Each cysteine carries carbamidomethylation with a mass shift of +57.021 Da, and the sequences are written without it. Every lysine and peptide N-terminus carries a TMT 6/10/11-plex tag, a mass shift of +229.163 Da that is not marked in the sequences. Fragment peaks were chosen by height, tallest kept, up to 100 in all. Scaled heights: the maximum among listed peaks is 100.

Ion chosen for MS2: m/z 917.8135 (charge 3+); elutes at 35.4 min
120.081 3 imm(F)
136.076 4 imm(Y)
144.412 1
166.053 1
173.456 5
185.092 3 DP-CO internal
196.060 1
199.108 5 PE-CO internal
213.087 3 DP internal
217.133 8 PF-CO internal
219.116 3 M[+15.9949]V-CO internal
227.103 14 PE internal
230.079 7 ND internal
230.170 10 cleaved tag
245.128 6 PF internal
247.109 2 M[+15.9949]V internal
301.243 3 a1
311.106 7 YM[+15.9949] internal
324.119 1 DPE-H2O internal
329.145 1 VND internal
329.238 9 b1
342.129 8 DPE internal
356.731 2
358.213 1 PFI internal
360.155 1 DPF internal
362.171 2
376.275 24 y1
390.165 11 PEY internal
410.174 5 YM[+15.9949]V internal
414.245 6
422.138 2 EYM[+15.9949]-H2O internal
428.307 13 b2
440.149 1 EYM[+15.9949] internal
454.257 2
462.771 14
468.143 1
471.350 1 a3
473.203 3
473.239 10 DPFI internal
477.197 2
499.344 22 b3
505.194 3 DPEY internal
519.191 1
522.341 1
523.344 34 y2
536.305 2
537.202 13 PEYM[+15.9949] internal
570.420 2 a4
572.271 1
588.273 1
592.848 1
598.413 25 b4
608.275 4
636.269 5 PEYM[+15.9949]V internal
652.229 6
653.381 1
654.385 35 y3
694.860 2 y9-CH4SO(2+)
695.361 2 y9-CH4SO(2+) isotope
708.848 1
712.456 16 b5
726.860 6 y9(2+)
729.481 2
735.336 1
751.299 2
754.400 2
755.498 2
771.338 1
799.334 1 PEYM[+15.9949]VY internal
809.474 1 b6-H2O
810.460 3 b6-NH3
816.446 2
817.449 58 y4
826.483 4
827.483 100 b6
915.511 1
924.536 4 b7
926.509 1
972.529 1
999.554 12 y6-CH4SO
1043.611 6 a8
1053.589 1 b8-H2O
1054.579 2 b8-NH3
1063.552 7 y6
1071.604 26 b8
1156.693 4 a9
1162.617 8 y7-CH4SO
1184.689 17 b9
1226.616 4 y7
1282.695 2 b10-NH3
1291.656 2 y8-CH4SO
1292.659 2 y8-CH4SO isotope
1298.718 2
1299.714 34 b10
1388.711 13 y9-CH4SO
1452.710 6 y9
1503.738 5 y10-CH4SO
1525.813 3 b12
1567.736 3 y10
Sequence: VVAVNDPFIDPEYM[+15.9949]VYMFK [confident, 99%]
Theoretical neutral mass: 2750.4105 Da
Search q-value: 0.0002
From protein: Glyceraldehyde-3-phosphate dehydrogenase, testis-specific (GAPDHS, O14556)
Neutral mass: 2750.419 Da
Stretches of unproven order: P11-E12, M14-V15

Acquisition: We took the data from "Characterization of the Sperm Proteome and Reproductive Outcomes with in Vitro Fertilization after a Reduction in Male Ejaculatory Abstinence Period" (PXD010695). Sample: Homo sapiens. Experimental condition: material: sperm from semen; clinical group: normal. Protease used: trypsin. Setup: Orbitrap Fusion, HCD.